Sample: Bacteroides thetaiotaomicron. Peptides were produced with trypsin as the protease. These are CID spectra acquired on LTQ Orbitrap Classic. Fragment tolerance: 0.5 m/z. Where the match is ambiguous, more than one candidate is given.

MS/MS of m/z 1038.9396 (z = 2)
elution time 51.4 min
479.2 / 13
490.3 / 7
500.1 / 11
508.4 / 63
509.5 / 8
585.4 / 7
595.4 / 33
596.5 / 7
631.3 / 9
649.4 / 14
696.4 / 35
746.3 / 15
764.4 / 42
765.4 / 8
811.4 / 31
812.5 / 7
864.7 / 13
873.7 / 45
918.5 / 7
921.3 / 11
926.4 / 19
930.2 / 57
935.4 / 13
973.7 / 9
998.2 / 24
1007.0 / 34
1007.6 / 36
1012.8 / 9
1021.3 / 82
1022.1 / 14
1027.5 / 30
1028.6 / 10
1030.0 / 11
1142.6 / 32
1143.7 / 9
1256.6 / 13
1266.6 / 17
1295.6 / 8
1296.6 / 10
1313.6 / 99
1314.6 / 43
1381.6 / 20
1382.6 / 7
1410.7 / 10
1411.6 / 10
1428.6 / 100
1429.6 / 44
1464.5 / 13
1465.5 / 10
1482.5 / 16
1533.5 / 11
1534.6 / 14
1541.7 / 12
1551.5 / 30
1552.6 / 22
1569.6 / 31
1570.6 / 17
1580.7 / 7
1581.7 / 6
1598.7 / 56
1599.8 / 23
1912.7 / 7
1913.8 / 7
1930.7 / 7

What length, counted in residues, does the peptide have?
Length: 19 residues.

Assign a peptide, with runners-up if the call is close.
MSLM[Oxidation]GLDGNDTDDTSPTYK
Conf.: 0.98

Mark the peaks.
- 1428.6: y13
- 1313.6: y12
- 508.4: y4
- 930.2: y17++
- 1598.7: y15
- 873.7: y16++
- 1429.6: y13 13C
- 1314.6: y12 13C
- 764.4: b7
- 696.4: y6
- 595.4: y5
- 1142.6: y10
- 811.4: y7
- 1569.6: b15
- 1027.5: y9
- 1599.8: y15 13C
- 1381.6: b13
- 926.4: y8
- 1266.6: b12
- 1570.6: b15 13C
- 746.3: b7-H2O
- 649.4: b6
- 1256.6: y11
- 864.7: y16-H2O++
- 935.4: b9
- 479.2: b4
- 1541.7: y14
- 1030.0: precursor-H2O++
- 1028.6: y9 13C
- 1411.6: y13-NH3
- 1410.7: y13-H2O
- 1296.6: y12-NH3
- 631.3: b6-H2O
- 973.7: y18++
- 1143.7: y10 13C
- 765.4: b7 13C
- 509.5: y4 13C
- 1295.6: y12-H2O
- 1912.7: b18-H2O
- 1580.7: y15-H2O
- 1382.6: b13 13C
- 490.3: y4-H2O
- 596.5: y5 13C
- 1930.7: b18
- 918.5: b9-NH3
- 812.5: y7 13C

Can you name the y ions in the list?
y4, y5, y6, y7, y8, y9, y10, y11, y12, y13, y14, y15, y16, y17 and y18.

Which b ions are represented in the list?
b4, b6, b7, b9, b12, b13, b15 and b18.

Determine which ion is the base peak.
m/z 1428.6 is y13: the last 13 residues (DGNDTDDTSPTYK), charge 1+.

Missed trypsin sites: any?
None were missed.